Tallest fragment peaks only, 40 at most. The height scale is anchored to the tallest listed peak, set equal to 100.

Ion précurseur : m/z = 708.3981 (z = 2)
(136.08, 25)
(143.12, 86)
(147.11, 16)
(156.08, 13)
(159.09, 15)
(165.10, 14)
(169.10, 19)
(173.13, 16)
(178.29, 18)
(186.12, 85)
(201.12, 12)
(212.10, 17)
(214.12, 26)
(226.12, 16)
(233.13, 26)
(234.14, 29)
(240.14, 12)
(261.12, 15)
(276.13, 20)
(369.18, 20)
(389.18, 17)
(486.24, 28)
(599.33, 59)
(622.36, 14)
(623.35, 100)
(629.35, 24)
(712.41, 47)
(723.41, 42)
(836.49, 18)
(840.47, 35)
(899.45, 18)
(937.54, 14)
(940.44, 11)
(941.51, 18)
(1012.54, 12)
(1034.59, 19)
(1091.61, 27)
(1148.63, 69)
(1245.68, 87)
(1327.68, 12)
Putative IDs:
* [+57.0215]-LPGGPTLTFQISK (confidence 85%)
Elemental formula: C65H106N16O19 | Explained intensity: 51% | Organism: Mus musculus | Observed mass: 1414.782 Da
Labelled peaks:
y1+: 147.11
y2+: 234.14
y5+: 622.36
y6+: 723.41
y7+: 836.49
y8+: 937.54
y9+: 1034.59
y10+: 1091.61
y11+: 1148.63
y12+: 1245.68
y12++: 623.35
b9+: 941.51
a1+: 143.12
IS-CO internal: 173.13
IS internal: 201.12
PGG internal: 212.10
FQ internal: 276.13

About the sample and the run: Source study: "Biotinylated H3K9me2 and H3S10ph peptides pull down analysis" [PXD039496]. Source organism: Mus musculus. Sample details: strain: EGFP-SSC cell line; material: spermatogonial stem cell lysate; treatment: H3S10ph peptide bait; time: 48 h differentiation co-culture; extract: biotin-streptavidin peptide pull-down, on-bead digest. Proteins were subjected to digestion with trypsin. Measurements were performed with Orbitrap Fusion Lumos as the instrument. Fragment peaks have been charge-reduced to 1+ wherever their charge could be determined.